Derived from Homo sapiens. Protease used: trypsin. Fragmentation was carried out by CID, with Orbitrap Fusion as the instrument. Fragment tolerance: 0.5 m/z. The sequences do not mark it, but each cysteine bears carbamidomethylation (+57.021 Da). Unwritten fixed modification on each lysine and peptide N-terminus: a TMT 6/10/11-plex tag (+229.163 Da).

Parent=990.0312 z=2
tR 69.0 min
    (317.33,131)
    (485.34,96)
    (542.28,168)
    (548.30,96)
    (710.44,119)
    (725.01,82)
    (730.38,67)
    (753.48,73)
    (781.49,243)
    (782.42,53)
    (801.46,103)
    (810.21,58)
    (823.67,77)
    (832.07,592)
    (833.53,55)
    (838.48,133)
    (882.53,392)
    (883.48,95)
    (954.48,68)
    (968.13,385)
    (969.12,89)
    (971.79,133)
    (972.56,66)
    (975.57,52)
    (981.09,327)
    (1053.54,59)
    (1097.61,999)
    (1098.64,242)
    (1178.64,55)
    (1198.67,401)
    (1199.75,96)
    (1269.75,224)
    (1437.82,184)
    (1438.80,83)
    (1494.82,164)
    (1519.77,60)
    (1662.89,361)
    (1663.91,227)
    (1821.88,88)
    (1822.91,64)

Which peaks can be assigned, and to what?
317.33 = b1 | 485.34 = b3 | 542.28 = b4 | 710.44 = b6 | 730.38 = y7 | 753.48 = a7 | 781.49 = b7 | 782.42 = b7 M+1 | 801.46 = y8 | 832.07 = y18 2+ | 882.53 = b8 | 883.48 = b8 M+1 | 981.09 = prec-H2O 2+ | 1097.61 = y11 | 1098.64 = y11 M+1 | 1178.64 = b11 | 1198.67 = y12 | 1199.75 = y12 M+1 | 1269.75 = y13 | 1437.82 = y15 | 1438.80 = y15 M+1 | 1494.82 = y16 | 1519.77 = b15 | 1662.89 = y18 | 1663.91 = y18 M+1

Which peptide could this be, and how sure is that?
#1 SPAGPAATPAQAQAASTPR [secure, 99%]

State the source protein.
Treacle protein (TCOF1, Q13428), residues 967 to 985.

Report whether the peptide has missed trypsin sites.
No missed sites.

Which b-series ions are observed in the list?
b1, b3, b4, b6, b7, b8, b11 and b15.